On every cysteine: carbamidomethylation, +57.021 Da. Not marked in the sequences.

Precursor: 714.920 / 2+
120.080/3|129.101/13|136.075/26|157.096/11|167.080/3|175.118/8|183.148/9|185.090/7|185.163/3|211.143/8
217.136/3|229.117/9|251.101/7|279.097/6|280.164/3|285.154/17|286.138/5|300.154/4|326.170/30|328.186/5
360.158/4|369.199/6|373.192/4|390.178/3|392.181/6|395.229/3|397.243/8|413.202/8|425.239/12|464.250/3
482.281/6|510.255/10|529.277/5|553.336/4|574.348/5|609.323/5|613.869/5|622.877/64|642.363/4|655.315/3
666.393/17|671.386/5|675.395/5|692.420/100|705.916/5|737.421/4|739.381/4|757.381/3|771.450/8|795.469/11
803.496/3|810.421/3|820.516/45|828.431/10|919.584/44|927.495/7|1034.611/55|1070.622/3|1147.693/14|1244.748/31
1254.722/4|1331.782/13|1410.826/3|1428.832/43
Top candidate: PSPLDVKPIIGHR (0.99)
Cleavages seen: 10 of 12
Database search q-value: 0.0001
Measured neutral mass: 1427.825 Da
Order taken from the database: P8-I9, G11-H12
Ions assigned:
157.096 a2
167.080 b2-H2O
175.118 y1
183.148 int PL-CO
185.090 b2
211.143 int PL
229.117 int LD
326.170 int PLD
328.186 int LDV
369.199 y3
395.229 b4
413.202 int SPLD
425.239 int PLDV
482.281 y4
510.255 b5
553.336 int PLDVK
574.348 y10++
609.323 b6
613.869 y11-H2O++
622.877 y11++
666.393 y12++
675.395 y6-NH3
692.420 y6
705.916 parent-H2O++
737.421 b7
820.516 y7
919.584 y8
1034.611 y9
1147.693 y10
1244.748 y11
1254.722 b12
1331.782 y12
1428.832 parent

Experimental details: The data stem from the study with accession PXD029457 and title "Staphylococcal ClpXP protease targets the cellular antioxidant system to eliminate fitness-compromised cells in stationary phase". The sample is from Staphylococcus aureus. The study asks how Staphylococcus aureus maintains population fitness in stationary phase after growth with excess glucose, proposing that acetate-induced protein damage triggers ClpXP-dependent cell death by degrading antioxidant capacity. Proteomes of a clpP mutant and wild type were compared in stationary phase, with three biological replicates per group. For digestion, trypsin was used. Spectra from Orbitrap Fusion Lumos.